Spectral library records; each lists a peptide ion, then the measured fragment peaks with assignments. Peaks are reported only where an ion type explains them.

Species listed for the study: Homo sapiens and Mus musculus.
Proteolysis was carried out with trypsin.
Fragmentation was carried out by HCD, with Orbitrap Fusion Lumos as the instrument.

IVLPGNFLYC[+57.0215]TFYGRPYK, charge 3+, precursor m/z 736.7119
147.113	5	y1
185.165	48	a2
213.160	51	b2
269.125	7	PGN internal
326.244	5	b3
407.229	8	y3
416.194	7	PGNF internal
529.277	7	PGNFL internal
620.352	8	y5
628.304	17	y15+++
692.341	4	PGNFLY internal
783.416	10	y6
893.424	10	y14++
893.925	13	y14++ isotope
930.483	7	y7
941.951	69	y15++
942.452	100	y15++ isotope
998.493	23	y16++
998.994	35	y16++ isotope
1031.529	8	y8
1191.560	15	y9
1354.624	17	y10
1467.706	8	y11
Reliability: 90%